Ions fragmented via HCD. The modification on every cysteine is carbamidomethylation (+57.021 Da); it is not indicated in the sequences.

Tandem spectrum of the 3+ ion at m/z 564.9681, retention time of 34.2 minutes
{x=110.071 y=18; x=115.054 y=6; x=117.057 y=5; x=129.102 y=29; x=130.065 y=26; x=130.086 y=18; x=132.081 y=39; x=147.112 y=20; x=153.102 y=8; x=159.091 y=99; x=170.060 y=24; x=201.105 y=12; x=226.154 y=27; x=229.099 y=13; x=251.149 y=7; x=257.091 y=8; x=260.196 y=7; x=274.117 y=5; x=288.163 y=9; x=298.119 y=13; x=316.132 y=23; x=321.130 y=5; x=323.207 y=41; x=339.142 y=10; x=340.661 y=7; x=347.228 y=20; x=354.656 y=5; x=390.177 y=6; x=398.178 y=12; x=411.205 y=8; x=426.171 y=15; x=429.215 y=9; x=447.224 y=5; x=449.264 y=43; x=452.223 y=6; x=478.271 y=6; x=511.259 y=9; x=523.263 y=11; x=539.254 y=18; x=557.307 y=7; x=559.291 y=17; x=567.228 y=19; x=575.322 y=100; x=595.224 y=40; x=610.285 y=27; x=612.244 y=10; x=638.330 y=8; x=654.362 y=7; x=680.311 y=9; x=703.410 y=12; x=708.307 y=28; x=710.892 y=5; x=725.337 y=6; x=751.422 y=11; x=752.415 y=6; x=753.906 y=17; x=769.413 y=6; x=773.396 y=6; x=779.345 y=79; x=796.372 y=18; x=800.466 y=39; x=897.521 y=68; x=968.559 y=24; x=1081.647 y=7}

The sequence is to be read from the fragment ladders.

Neutral mass 1691.882 Da (precursor m/z 564.9681, 3+).

y ladder from the C-terminus, baseline water + proton = 19.018:
y1 147.112: +128.094 = K
y2 260.196: +113.084 = L/I
y3 347.228: +87.032 = S
y4 478.271: +131.043 = M
y5 575.322: +97.051 = P
y6 703.410: +128.088 = K
y7 800.466: +97.056 = P
y8 897.521: +97.055 = P
y9 968.559: +71.038 = A
y10 1081.647: +113.088 = L/I
Subtract the last y ion from the whole peptide (MH+): 611.24 = an unassigned stretch

We read the b series from the N-terminus, starting from a proton (1.007):
b2 274.117: +273.110 = a mass that would fit C(+57.02) + L/I, or S + W
b? 612.244: +338.127 = an unassigned stretch
b? 725.337: +113.093 = L/I
b? 796.372: +71.035 = A

Reading, N- to C-terminus: [gap 273.110][gap 338.127]LAPPKPMSLK (unresolved stretches are given as masses). Any L could be I.

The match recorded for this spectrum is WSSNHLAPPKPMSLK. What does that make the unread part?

WS accounts for the 273.110 gap (calc. 273.111).
SNH accounts for the 338.127 gap (calc. 338.134).
Total: 1691.882 Da calculated, 1691.882 Da from the precursor.

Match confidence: near certain, 99%
Assignments: 110.071 [imm H]; 129.102 [y1-H2O]; 130.086 [y1-NH3]; 147.112 [y1]; 159.091 [imm W]; 201.105 [internal PM-CO]; 226.154 [internal PK]; 229.099 [internal PM]; 251.149 [internal HL]; 260.196 [y2]; 274.117 [b2]; 288.163 [y5++]; 298.119 [b5-NH3++]; 316.132 [internal PMS]; 321.130 [internal SNH-H2O]; 323.207 [internal PPK]; 339.142 [internal SNH]; 347.228 [y3]; 354.656 [b6-NH3++]; 390.177 [b7-NH3++]; 426.171 [internal SSNH]; 429.215 [internal PMSL]; 449.264 [y8++]; 452.223 [internal SNHL]; 478.271 [y4]; 557.307 [y5-H2O]; 559.291 [precursor-NH3+++]; 575.322 [y5]; 595.224 [b5-NH3]; 612.244 [b5]; 638.330 [internal PPKPMS]; 654.362 [internal PKPMSL]; 703.410 [y6]; 708.307 [b6-NH3]; 725.337 [b6]; 753.906 [y14++]; 779.345 [b7-NH3]; 796.372 [b7]; 800.466 [y7]; 897.521 [y8]; 968.559 [y9]; 1081.647 [y10]